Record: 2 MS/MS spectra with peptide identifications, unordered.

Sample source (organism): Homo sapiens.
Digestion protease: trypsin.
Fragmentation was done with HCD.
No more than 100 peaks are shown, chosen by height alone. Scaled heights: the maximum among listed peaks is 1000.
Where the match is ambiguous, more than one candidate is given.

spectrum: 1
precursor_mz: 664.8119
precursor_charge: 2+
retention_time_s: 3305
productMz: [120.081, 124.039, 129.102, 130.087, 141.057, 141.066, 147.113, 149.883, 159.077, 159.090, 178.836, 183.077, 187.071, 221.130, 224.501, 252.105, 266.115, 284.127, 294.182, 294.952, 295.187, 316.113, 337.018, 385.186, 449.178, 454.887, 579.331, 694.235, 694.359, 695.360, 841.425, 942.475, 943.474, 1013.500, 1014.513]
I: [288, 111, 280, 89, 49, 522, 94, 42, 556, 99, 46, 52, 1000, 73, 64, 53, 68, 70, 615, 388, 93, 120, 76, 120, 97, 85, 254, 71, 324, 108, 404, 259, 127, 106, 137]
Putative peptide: GEQ(deam)ATFDWVFK
Confidence: firm
Other contenders: none
Calculated mass: 1327.6085 Da; Mass error: +0.6 ppm; Precursor neutral mass: 1327.609 Da
Matched peaks: 147.11 = y1, 294.18 = y2, 579.33 = y4, 694.36 = y5, 841.43 = y6, 942.48 = y7, 1013.50 = y8, 187.07 = b2, 316.11 = b3, 129.10 = y1-H2O, 130.09 = y1-NH3, 159.08 = a2, 120.08 = imm F, 159.09 = imm W, 295.19 = y2 isotope, 695.36 = y5 isotope, 943.47 = y7 isotope

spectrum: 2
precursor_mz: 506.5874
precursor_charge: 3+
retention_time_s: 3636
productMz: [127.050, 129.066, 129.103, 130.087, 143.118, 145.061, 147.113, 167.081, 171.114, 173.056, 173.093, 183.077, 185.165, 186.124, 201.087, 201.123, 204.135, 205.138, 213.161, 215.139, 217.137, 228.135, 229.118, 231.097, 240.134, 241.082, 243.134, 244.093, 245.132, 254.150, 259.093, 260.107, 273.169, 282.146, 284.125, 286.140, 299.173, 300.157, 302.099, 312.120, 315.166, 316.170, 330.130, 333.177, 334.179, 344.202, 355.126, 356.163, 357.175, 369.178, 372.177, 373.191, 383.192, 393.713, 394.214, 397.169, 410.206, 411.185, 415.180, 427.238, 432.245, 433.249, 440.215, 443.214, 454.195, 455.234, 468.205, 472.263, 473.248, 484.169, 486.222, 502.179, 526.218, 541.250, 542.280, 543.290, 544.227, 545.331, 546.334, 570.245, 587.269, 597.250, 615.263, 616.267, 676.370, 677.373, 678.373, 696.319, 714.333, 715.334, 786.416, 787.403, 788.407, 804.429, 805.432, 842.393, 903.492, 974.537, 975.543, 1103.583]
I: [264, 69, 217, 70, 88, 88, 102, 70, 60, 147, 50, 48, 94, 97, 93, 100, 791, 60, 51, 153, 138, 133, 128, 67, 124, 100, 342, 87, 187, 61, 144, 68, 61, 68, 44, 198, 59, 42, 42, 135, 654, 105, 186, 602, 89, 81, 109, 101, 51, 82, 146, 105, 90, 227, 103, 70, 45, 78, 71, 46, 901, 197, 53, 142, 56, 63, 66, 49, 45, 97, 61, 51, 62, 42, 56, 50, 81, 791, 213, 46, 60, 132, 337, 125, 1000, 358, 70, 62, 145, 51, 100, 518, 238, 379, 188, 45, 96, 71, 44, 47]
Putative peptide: GDLEEAVQMLVEGK
Confidence: firm
Other contenders: none
Calculated mass: 1516.7443 Da; Mass error: -2.6 ppm; Species: Homo sapiens; Precursor neutral mass: 1516.740 Da
Matched peaks: 147.11 = y1, 204.14 = y2, 333.18 = y3, 432.25 = y4, 545.33 = y5, 273.17 = y5 2+, 676.37 = y6, 804.43 = y7, 903.49 = y8, 974.54 = y9, 1103.58 = y10, 173.06 = b2, 286.14 = b3, 415.18 = b4, 544.23 = b5, 615.26 = b6, 714.33 = b7, 842.39 = b8, 129.10 = y1-H2O, 130.09 = y1-NH3, 186.12 = y2-H2O, 315.17 = y3-H2O, 786.42 = y7-H2O, 787.40 = y7-NH3, 393.71 = y7-H2O 2+, 543.29 = y10-H2O 2+, 397.17 = b4-H2O, 526.22 = b5-H2O, 597.25 = b6-H2O, 696.32 = b7-H2O, 145.06 = a2, 587.27 = a6, 143.12 = int(AV-CO), 171.11 = int(AV), 173.09 = int(EA-CO), 183.08 = int(EA-H2O), 185.17 = int(LV-CO), 201.09 = int(EA), 201.12 = int(DL-CO), 213.16 = int(LV), 215.14 = int(LE-CO), 217.14 = int(ML-CO), 228.14 = int(VQ), 229.12 = int(DL), 231.10 = int(EE-CO), 241.08 = int(EE-H2O), 243.13 = int(LE), 245.13 = int(ML), 259.09 = int(EE), 260.11 = int(QM), 282.15 = int(EAV-H2O), 299.17 = int(AVQ), 300.16 = int(EAV), 312.12 = int(EEA-H2O), 330.13 = int(EEA), 344.20 = int(MLV), 372.18 = int(LEE), 373.19 = int(QML), 443.21 = int(LEEA), 472.26 = int(VQML), 205.14 = y2 isotope, 316.17 = y3-H2O isotope, 334.18 = y3 isotope, 394.21 = y7-H2O 2+ isotope, 433.25 = y4 isotope, 546.33 = y5 isotope, 616.27 = b6 isotope, 677.37 = y6 isotope, 678.37 = y6 2nd isotope, 715.33 = b7 isotope, 788.41 = y7-NH3 isotope, 805.43 = y7 isotope, 975.54 = y9 isotope